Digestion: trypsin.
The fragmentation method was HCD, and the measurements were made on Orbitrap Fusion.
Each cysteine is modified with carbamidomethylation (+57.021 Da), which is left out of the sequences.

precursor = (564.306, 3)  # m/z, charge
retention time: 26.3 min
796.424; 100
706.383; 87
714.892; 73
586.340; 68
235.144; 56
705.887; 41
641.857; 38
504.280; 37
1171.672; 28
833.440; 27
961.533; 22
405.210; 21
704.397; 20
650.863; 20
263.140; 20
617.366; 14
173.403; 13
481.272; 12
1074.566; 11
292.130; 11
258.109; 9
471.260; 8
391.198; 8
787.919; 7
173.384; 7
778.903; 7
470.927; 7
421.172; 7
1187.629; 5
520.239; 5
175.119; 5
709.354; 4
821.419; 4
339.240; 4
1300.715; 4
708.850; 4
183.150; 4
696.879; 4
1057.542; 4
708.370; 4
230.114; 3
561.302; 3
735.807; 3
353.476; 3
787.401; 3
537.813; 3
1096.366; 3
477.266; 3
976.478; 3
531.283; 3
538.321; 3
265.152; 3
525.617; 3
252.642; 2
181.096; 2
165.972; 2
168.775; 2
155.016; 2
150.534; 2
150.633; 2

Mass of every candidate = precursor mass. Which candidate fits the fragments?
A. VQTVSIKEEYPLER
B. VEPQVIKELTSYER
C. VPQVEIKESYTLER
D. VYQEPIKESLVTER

VYQEPIKESLVTER, option D. Number of matched b and y ions: 2 for A, 2 for B, 2 for C and 20 for D.

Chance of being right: 99%
Ions assigned: y13^2 (796.424) | y12-NH3^2 (706.383) | y12^2 (714.892) | y10^2 (586.340) | a2 (235.144) | y12-H2O^2 (705.887) | y11-H2O^2 (641.857) | y4 (504.280) | y10 (1171.672) | y7 (833.440) | y8 (961.533) | y3 (405.210) | y6 (704.397) | y11^2 (650.863) | b2 (263.140) | y5 (617.366) | y8^2 (481.272) | YQ internal (292.130) | QE internal (258.109) | b3 (391.198) | YQE internal (421.172) | b10 (1187.629) | b4 (520.239) | y1 (175.119) | PIK internal (339.240) | y11 (1300.715) | QE-CO internal (230.114) | y9^2 (537.813) | y13^3 (531.283) | y4^2 (252.642)